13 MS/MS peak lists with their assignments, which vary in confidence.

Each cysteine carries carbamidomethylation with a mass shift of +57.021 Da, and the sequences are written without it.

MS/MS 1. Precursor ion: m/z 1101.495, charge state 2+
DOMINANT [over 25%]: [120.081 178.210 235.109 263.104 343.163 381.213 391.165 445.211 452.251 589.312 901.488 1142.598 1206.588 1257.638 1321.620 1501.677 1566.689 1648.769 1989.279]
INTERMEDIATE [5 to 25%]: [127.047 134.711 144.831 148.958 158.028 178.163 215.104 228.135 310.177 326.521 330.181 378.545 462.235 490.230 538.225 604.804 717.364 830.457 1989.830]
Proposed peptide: GAVDFFDEN(+0.98)GM(+15.99)TALQHAAYK (90%)
Bond coverage: 12 of 19
Protein match: Ankyrin repeat and MYND domain-containing protein 2 (LOC113491766, A0A7E5V8W6)
Precursor neutral mass: 2200.975 Da
Fragment assignments:
immonium F 120.08
int. VD 215.10
b3 228.14
int. AY 235.11
int. DF 263.10
y2 310.18
b4 343.16
y3 381.21
y4 452.25
a5 462.24
b5 490.23
y5 589.31
y6 717.36
y7 830.46
y8 901.49
y11-CH4SO 1142.60
y11 1206.59
y12 1321.62
y15-CH4SO 1648.77

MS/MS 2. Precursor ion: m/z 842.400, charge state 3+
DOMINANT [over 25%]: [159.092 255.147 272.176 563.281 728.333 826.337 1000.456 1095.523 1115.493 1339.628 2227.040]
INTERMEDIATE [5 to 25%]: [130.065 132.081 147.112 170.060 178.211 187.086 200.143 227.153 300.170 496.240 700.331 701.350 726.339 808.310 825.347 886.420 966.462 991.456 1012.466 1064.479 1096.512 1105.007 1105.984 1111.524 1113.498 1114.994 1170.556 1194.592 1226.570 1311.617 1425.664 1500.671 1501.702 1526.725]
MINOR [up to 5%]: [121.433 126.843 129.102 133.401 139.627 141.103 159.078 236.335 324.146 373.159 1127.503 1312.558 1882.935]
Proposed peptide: WIVEERPDATNVN(+0.98)NWHWTEK (85%); anything else (15%)
Bond coverage: 9 of 19
Precursor neutral mass: 2524.178 Da
Fragment assignments:
y1-H2O 129.10
y2-NH3^2 130.07
y1 147.11
immonium W 159.09
a2 272.18
b2 300.17
y4 563.28
y5 700.33
y6 886.42
y7 1000.46
y18-NH3^2 1105.01
y18^2 1113.50
y8 1115.49
b11 1311.62
y12 1500.67

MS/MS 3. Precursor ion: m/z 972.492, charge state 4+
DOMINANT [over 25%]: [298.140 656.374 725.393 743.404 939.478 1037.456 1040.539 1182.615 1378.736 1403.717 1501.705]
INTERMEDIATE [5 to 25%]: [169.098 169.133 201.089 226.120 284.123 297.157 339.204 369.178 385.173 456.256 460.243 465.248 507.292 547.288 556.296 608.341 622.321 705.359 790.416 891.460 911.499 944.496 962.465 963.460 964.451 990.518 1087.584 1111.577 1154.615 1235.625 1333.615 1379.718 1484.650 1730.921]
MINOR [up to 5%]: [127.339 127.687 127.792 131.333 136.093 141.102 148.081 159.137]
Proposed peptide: RVTEAVSPAEAAPVPDAPQLSVTVPAPAQPEVAT(+79.97)PTDK (85%); anything else (15%)
Bond coverage: 11 of 37
Protein match: Src substrate cortactin isoform X1 (LOC113499222, A0A7E5W471)
Precursor neutral mass: 3885.939 Da
Fragment assignments:
int. PA-CO 141.10
int. PA 169.10
int. EA 201.09
int. PQ 226.12
int. PDA 284.12
int. APQ 297.16
int. PAE 298.14
int. PQL 339.20
int. PAEA 369.18
int. SPAE 385.17
b9^2 456.26
y4 460.24
int. PAPAQ 465.25
b11-H2O^2 547.29
b11^2 556.30
int. PDAPQL 622.32
b6 656.37
b7-H2O 725.39
b7 743.40
b9 911.50
y9-H3PO4 939.48
y9 1037.46
b10 1040.54
b11 1111.58
a12 1154.62
b12 1182.62
y12-H3PO4 1235.63
y12 1333.62
b14 1378.74
y14-H3PO4 1403.72
y14 1501.71

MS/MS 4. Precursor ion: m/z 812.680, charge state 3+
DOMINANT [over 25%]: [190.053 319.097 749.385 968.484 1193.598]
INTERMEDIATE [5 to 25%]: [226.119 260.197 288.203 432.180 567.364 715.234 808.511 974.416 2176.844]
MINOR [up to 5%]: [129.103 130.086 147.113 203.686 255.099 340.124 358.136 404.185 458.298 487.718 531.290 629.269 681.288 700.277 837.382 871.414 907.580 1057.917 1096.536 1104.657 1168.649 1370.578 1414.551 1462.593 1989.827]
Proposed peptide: RNM(+15.99)TEN(+0.98)GIDEDAVHDTMDDLK (45%); RN(+0.98)M(+15.99)TENGIDEDAVHDTMDDLK (15%); anything else (40%)
Precursor neutral mass: 2435.018 Da
Fragment assignments, assuming the first:
y1-H2O 129.10
y1-NH3 130.09
y1 147.11
y2 260.20
y8^2 487.72
y7 837.38
y8 974.42
y12-H2O 1370.58
b13 1462.59
b19 2176.84

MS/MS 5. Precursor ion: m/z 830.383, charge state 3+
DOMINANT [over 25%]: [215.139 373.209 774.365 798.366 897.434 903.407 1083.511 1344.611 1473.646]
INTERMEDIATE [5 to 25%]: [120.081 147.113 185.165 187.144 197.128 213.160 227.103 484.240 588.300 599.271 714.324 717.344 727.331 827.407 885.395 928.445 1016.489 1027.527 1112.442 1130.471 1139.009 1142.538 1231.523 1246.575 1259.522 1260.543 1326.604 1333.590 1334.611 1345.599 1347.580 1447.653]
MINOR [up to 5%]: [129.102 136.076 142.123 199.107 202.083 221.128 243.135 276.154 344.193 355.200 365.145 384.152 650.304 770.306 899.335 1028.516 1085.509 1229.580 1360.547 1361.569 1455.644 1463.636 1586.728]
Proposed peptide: ITFNVN(+0.98)HTVDSDELEGESQPEK (50%); ITFN(+0.98)VNHTVDSDELEGESQPEK (45%)
Protein match: Complement component 1 Q subcomponent-binding protein, mitochondrial isoform X1 (LOC113501991, A0A7E5WEL8)
Precursor neutral mass: 2488.127 Da
Fragment assignments, assuming the first:
immonium F 120.08
y1-H2O 129.10
y1 147.11
a2 187.14
b2-H2O 197.13
int. PE-CO 199.11
b2 215.14
int. PE 227.10
int. EL 243.14
y2 276.15
b3-H2O 344.19
y3-H2O 355.20
y3 373.21
y4-NH3 484.24
y5 588.30
y6 717.34
y7 774.37
b7 827.41
y8-H2O 885.40
y8 903.41
b8 928.45
y9 1016.49
b9 1027.53
b10 1142.54
b11 1229.58
y11 1260.54
b12-H2O 1326.60
b12 1344.61
y12 1347.58
b13-H2O 1455.64
b13 1473.65
b14 1586.73

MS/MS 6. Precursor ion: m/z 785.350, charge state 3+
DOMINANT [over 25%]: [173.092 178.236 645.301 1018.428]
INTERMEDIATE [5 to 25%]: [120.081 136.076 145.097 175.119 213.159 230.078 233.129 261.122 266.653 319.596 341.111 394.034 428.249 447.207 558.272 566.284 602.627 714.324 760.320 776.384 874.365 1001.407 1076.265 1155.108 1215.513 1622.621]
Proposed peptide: TALPYWFENDVGSNN(+0.98)SGYYR (90%)
Bond coverage: 7 of 19
Protein match: ubiquitinyl hydrolase 1 (LOC113503276, A0A7E5WJG2)
Precursor neutral mass: 2353.028 Da
Fragment assignments:
immonium F 120.08
immonium Y 136.08
a2 145.10
b2 173.09
y1 175.12
int. ND 230.08
int. PY-CO 233.13
int. PY 261.12
int. PYW 447.21
y4 558.27
y5 645.30
y6 760.32
y7 874.37
y9-NH3 1001.41
y9 1018.43
y11-NH3 1215.51

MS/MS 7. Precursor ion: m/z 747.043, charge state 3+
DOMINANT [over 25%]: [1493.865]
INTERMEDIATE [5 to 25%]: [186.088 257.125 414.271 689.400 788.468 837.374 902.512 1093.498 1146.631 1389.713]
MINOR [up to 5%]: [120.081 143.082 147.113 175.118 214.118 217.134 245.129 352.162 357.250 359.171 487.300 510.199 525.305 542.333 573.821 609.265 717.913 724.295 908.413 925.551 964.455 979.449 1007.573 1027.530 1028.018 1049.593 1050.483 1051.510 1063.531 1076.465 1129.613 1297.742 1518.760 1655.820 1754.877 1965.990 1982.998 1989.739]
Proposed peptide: (+43.01)-AAALDVHENEPFNVFQGPLK (80%); anything else (20%)
Precursor neutral mass: 2238.107 Da
Fragment assignments:
immonium F 120.08
int. AA 143.08
y1 147.11
b2 186.09
int. NV 214.12
int. PF-CO 217.13
int. PF 245.13
b3 257.13
int. DVH 352.16
y3 357.25
int. PFN 359.17
y4 414.27
int. HENE 510.20
y5-NH3 525.31
y5 542.33
y10^2 573.82
y6 689.40
y7 788.47
y8 902.51
b9 964.46
y18^2 1027.53
b10-NH3 1076.47
b10 1093.50
y10-NH3 1129.61
y10 1146.63
y12 1389.71
y13 1518.76
y14 1655.82
y15 1754.88
y17-NH3 1965.99
y17 1983.00

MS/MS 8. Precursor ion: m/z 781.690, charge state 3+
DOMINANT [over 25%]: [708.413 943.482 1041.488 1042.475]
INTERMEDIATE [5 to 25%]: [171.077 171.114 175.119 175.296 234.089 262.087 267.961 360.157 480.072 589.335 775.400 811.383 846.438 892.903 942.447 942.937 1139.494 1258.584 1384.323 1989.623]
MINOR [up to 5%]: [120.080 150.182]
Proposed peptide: CTPTVYPAEPFDPAADAETLR + a sodium ion in place of a proton (+21.982 Da) (site open) (40%); anything else (60%)
Precursor neutral mass: 2342.048 Da
Fragment assignments:
immonium F 120.08
y1 175.12
a2 234.09
b2 262.09
int. PFD 360.16
y5 589.34
y7 775.40
y15^2 811.38
y8 846.44
y16^2 892.90
y17^2 942.45
y9 943.48
y19^2 1041.49

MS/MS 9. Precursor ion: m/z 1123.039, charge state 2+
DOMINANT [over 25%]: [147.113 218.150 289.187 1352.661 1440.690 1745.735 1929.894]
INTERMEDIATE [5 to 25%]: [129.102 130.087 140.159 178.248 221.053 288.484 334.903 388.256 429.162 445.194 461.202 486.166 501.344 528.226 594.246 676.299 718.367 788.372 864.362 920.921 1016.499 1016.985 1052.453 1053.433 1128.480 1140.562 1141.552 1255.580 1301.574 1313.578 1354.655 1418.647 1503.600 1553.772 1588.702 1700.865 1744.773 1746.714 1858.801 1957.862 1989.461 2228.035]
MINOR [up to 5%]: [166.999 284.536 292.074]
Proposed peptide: VDTETFLSPDTCGGIELVAAK, carrying a sodium ion in place of a proton (+21.982 Da) at an undetermined site (90%)
Protein match: V-type proton ATPase subunit E (LOC113499397, A0A7E5W4T6)
Precursor neutral mass: 2244.063 Da
Fragment assignments:
y1-H2O 129.10
y1-NH3 130.09
y1 147.11
y2 218.15
y3 289.19
y4 388.26
b4 445.19
y5 501.34
b5-H2O 528.23
b7-H2O 788.37
y11 1140.56
y12 1255.58
y13 1352.66
y18 1929.89

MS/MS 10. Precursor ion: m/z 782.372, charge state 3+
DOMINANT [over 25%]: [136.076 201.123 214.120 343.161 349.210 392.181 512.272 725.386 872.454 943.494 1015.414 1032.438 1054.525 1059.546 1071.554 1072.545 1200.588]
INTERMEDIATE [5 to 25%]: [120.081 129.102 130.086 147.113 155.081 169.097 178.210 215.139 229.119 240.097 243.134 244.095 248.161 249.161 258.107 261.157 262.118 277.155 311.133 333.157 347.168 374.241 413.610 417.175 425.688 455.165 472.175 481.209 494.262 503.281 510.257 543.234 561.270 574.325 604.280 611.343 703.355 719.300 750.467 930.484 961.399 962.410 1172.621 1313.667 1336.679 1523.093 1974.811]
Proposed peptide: VNEFNN(+0.98)NQALEQAFNVYTTK (60%); VNEFN(+0.98)NNQALEQAFNVYTTK (30%); VNEFNNN(+0.98)QALEQAFNVYTTK (5%)
Protein match: Atlastin-like isoform X1 (LOC113501762, A0A7E5WDP5)
Precursor neutral mass: 2344.094 Da
Fragment assignments, assuming the first:
immonium F 120.08
y1-H2O 129.10
y1-NH3 130.09
immonium Y 136.08
y1 147.11
b2 214.12
int. LE-CO 215.14
int. EQ-H2O 240.10
int. LE 243.13
int. NE 244.10
y2 248.16
int. EQ 258.11
int. FN 262.12
int. AFN 333.16
b3 343.16
y3 349.21
y4-H2O 494.26
y4 512.27
b5 604.28
y5 611.34
b6 719.30
y6 725.39
y7 872.45
y8 943.49
b8 961.40
b8 isotope 962.41
b9-NH3 1015.41
b9 1032.44
y9-NH3 1054.53
y9 1071.55
y10 1200.59
y11 1313.67

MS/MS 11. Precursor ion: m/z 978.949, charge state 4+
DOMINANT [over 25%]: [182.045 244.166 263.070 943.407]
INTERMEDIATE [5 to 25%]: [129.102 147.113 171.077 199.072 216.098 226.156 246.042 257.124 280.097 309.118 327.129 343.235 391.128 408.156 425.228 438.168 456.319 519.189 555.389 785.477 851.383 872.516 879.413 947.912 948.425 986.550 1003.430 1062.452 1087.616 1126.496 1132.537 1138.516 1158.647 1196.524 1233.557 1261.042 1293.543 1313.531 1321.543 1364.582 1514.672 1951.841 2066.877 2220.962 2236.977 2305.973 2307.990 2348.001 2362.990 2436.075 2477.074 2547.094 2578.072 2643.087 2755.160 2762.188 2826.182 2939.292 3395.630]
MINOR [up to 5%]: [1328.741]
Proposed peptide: DM(+15.99)QQGGGPRPPPYDDNYAGHDQGN(+0.98)GLATNSTEVLVPK (55%); DM(+15.99)QQGGGPRPPPYDDN(+0.98)YAGHDQGNGLATNSTEVLVPK (15%); anything else (30%)
Precursor neutral mass: 3911.767 Da
Fragment assignments, assuming the first:
y1-H2O 129.10
y1 147.11
b2-CH4SO 199.07
int. TN 216.10
y2-H2O 226.16
y2 244.17
int. QQ 257.12
b2 263.07
b3-CH4SO 327.13
y3 343.24
b3 391.13
y4 456.32
b4 519.19
y5 555.39
y7 785.48
y8 872.52
b9-CH4SO 879.41
b9 943.41
y9 986.55
y10 1087.62
y11 1158.65
b25^2 1321.54
y13 1328.74
b25-CH4SO 2578.07
b26 2755.16
b27-CH4SO 2762.19
b27 2826.18

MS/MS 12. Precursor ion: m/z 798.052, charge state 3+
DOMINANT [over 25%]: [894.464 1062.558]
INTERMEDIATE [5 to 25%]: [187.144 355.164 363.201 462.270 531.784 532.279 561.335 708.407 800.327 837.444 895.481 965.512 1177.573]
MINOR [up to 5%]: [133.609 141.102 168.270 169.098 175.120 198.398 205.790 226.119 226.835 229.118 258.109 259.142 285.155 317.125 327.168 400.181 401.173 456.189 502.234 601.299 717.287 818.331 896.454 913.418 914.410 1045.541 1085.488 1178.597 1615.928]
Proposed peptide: NW(+15.99)GDVETLGNLDPAGEFVVSTR (75%); anything else (25%)
Precursor neutral mass: 2391.134 Da
Fragment assignments:
int. PA-CO 141.10
int. PA 169.10
y1 175.12
int. PAG 226.12
int. VE 229.12
int. AGE 258.11
y2-NH3 259.14
int. LGN 285.16
b2 317.13
int. PAGE 355.16
y3 363.20
int. GNLD 400.18
y4 462.27
int. PAGEF 502.23
y10^2 531.78
y5 561.34
int. PAGEFV 601.30
y6 708.41
b6 717.29
b7-H2O 800.33
b7 818.33
y7 837.44
y8 894.46
b8-H2O 913.42
y9 965.51
y10-NH3 1045.54
y10 1062.56
y11 1177.57

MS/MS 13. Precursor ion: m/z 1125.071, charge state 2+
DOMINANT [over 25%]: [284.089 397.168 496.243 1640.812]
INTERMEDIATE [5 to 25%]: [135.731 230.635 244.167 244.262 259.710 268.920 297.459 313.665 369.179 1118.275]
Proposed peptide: DN(-17.03)ALVLPILTADSTAYSYNPK (40%); anything else (60%)
Precursor neutral mass: 2248.127 Da
Fragment assignments:
y2 244.17
b3 284.09
a4 369.18
b4 397.17
b5 496.24
y15 1640.81

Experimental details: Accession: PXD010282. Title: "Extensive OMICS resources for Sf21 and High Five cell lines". The study's record names Spodoptera frugiperda and Trichoplusia ni. Proteins were cut into peptides with trypsin. Charge deconvolution was applied to those fragments whose charge was readable.